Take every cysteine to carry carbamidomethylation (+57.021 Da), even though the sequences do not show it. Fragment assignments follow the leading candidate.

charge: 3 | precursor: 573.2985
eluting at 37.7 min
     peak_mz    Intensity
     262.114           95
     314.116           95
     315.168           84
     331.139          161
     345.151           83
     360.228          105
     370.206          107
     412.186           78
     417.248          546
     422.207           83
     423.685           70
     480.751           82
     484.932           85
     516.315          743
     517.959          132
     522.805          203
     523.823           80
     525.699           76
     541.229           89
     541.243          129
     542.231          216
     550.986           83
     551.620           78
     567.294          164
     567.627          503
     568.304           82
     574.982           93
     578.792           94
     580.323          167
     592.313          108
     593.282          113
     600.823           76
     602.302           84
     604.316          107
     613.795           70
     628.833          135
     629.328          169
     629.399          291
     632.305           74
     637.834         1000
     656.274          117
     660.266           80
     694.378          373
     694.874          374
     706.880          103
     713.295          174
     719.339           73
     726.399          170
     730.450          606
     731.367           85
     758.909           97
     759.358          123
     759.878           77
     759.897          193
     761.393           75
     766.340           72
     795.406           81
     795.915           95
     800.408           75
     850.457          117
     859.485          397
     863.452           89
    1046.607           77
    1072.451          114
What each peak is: 360.23 = y3 +VNK, 417.25 = y4 +G, 516.32 = y5 +V, 629.40 = y6 +I, 730.45 = y7 +T, 859.49 = y8 +E, 522.81 = y10^2+ +GK, 580.32 = y11^2+ +D, 637.83 = y12^2+ +D, 694.38 = y13^2+ +I, 759.90 = y14^2+ +M, 795.41 = y15^2+ +A, 331.14 = b3 +QAM, 628.83 = y12-H2O^2+, 629.33 = y12-NH3^2+, 314.12 = b3-NH3, 541.24 = b5-H2O, 542.23 = b5-NH3, 656.27 = b6-H2O, 713.30 = b7-H2O, 1072.45 = b10-NH3, 593.28 = b11-NH3^2+, 567.29 = precursor-H2O^3+, 567.63 = precursor-NH3^3+, 315.17 = internal-GKE, 694.87 = y13^2+ isotope
Peptide matches:
1. QAMIDDGKETIVGVNK | high
Mods: none
Elemental formula: C72H124N20O26S
Error: +1.2 ppm
Share of listed intensity explained: 68%
Backbone bonds with an ion: 12 of 15
Measured neutral mass: 1716.874 Da

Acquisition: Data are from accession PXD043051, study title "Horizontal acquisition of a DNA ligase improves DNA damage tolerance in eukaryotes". Source species: Adineta vaga. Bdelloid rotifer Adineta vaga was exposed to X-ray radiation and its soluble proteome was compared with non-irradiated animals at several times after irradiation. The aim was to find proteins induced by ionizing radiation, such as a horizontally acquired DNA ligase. Sample conditions: material: whole animal soluble protein extract. Protease used: trypsin. Spectra from timsTOF Pro.